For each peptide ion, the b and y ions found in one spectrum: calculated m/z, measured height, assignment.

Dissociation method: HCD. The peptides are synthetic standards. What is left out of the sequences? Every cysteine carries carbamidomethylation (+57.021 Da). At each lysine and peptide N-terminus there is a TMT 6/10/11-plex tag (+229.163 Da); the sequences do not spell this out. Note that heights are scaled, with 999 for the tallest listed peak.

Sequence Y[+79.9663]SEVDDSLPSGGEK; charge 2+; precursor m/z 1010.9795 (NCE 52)
376.276 | 500 = y1
473.200 | 999 = b1
505.318 | 90 = y2
560.232 | 509 = b2
562.340 | 90 = y3
619.361 | 130 = y4
689.274 | 579 = b3
706.393 | 100 = y5
788.343 | 90 = b4
803.446 | 140 = y6
903.370 | 240 = b5
1018.397 | 220 = b6
1105.429 | 30 = b7

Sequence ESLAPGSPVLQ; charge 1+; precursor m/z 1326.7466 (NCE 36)
147.076 | 60 = y1
260.160 | 150 = y2
359.213 | 210 = b1
446.245 | 589 = b2
456.282 | 90 = y4
559.329 | 929 = b3
630.366 | 999 = b4
697.388 | 70 = y7
727.419 | 30 = b5
784.440 | 150 = b6
871.472 | 190 = b7
1067.593 | 70 = b9
1180.677 | 20 = b10

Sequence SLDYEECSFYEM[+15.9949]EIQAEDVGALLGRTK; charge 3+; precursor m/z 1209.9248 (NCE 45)
317.202 | 270 = b1
376.276 | 220 = y1
430.286 | 160 = b2
477.323 | 110 = y2
545.313 | 999 = b3
572.374 | 90 = y9^2+
690.446 | 60 = y4
694.409 | 40 = y11^2+
708.377 | 380 = b4
803.530 | 50 = y5
837.419 | 649 = b5
966.462 | 390 = b6
1044.673 | 160 = y8
1126.492 | 150 = b7
1143.741 | 240 = y9
1213.524 | 230 = b8
1258.768 | 60 = y10
1360.593 | 60 = b9
1387.811 | 40 = y11

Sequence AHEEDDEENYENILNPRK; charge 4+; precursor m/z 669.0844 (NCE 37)
219.637 | 140 = b2^2+
284.158 | 290 = b3^2+
301.207 | 170 = b1
315.218 | 90 = y3^2+
348.679 | 270 = b4^2+
372.240 | 90 = y4^2+
376.276 | 110 = y1
406.193 | 430 = b5^2+
428.782 | 140 = y5^2+
438.266 | 470 = b2
463.706 | 999 = b6^2+
485.324 | 100 = y6^2+
528.228 | 360 = b7^2+
542.345 | 460 = y7^2+
567.309 | 200 = b3
592.749 | 170 = b8^2+
606.867 | 569 = y8^2+
629.430 | 70 = y3
649.770 | 60 = b9^2+
688.398 | 400 = y9^2+
696.351 | 80 = b4
731.302 | 10 = b10^2+
743.473 | 40 = y4
745.420 | 350 = y10^2+
809.941 | 150 = y11^2+
811.378 | 80 = b5
874.462 | 50 = y12^2+
926.405 | 110 = b6
931.976 | 30 = y13^2+
989.489 | 20 = y14^2+
1055.448 | 30 = b7
1083.684 | 20 = y7
1184.490 | 30 = b8
1212.726 | 10 = y8
1298.533 | 10 = b9

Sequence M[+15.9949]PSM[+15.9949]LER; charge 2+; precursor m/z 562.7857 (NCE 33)
175.119 | 999 = y1
304.162 | 50 = y2
377.206 | 589 = b1
417.246 | 50 = y3
474.258 | 120 = b2
561.290 | 60 = b3
708.326 | 130 = b4
748.366 | 470 = y6
821.410 | 90 = b5
950.452 | 170 = b6

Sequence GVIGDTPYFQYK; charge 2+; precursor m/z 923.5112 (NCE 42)
287.192 | 839 = b1
376.276 | 450 = y1
386.260 | 989 = b2
499.344 | 340 = b3
539.339 | 390 = y2
556.366 | 150 = b4
667.398 | 180 = y3
671.393 | 999 = b5
772.440 | 240 = b6
814.466 | 140 = y4
869.493 | 30 = b7
977.529 | 30 = y5
1032.556 | 60 = b8
1074.582 | 110 = y6
1175.630 | 30 = y7
1179.625 | 30 = b9
1307.683 | 20 = b10
1347.678 | 10 = y9